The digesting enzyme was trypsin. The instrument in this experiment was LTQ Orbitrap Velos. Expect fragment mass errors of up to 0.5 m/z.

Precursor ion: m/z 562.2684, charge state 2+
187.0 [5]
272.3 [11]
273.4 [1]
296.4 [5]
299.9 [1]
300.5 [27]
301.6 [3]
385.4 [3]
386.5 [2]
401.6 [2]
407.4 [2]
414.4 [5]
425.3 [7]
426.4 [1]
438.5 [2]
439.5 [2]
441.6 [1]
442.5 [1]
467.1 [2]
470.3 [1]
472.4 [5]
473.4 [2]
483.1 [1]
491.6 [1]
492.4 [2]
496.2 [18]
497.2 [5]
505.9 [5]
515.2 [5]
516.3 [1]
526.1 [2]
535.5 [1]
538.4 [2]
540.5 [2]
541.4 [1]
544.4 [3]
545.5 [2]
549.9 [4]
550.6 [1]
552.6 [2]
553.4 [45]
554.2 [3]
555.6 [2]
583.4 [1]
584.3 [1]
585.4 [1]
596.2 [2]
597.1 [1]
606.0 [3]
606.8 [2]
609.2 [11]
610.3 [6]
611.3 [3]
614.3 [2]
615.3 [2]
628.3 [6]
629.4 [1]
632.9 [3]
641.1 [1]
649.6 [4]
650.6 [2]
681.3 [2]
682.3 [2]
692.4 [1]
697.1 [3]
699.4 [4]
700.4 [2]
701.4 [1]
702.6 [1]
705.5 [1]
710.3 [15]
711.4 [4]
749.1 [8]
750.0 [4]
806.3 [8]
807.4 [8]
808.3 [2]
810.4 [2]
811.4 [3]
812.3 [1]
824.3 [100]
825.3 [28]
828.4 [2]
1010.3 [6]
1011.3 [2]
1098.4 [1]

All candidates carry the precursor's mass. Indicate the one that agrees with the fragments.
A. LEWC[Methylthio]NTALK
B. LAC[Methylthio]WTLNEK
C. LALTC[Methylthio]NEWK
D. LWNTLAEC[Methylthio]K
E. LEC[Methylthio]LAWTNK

The answer is D.

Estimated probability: 99%
Peak labels:
  272.3 a2
  300.5 b2
  414.4 b3
  425.3 y3
  426.4 y3 iso1
  496.2 y4
  505.9 y8 2+
  515.2 b4
  516.3 b4 iso1
  553.4 p-H2O 2+
  609.2 y5
  628.3 b5
  629.4 b5 iso1
  681.3 b6-H2O
  699.4 b6
  700.4 b6 iso1
  710.3 y6
  711.4 y6 iso1
  806.3 y7-H2O
  811.4 b7-NH3
  812.3 b7-NH3 iso1
  824.3 y7
  825.3 y7 iso1
  828.4 b7
  1010.3 y8
  1011.3 y8 iso1